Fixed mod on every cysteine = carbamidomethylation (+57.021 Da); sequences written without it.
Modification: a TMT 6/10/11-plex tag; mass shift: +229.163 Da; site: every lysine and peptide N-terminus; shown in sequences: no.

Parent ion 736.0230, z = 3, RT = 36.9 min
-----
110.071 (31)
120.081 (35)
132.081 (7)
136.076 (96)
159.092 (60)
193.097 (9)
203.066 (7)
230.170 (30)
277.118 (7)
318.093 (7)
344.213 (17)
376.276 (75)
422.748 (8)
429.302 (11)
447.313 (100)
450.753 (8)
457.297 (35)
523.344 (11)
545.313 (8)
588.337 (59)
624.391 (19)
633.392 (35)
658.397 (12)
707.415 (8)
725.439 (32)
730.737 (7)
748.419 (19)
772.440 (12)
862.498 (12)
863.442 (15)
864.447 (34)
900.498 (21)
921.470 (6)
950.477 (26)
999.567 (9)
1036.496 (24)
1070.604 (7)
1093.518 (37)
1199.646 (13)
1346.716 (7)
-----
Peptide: NIMFEGDGYSDDWAK
Confidence: 0.99
Precursor error: +0.8 ppm
Share of listed intensity explained: 75%
Peak assignments: {"376.276": "y1", "447.313": "y2", "633.392": "y3", "748.419": "y4", "863.442": "y5", "950.477": "y6", "344.213": "b1", "457.297": "b2", "588.337": "b3", "864.447": "b5", "921.470": "b6", "1036.496": "b7", "1093.518": "b8", "429.302": "a2", "203.066": "int(SD)", "277.118": "int(FE)", "318.093": "int(SDD)", "120.081": "Imm-F", "136.076": "Imm-Y", "159.092": "Imm-W", "230.170": "cleaved tag"}

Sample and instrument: Species sampled: Chryseobacterium sp. P567. Sample details: strain: WX1; material: cells; time: 24 h; medium: doxycycline degradation medium. Proteolytic enzyme: trypsin. Fragmentation: HCD; instrument: Orbitrap Exploris 480.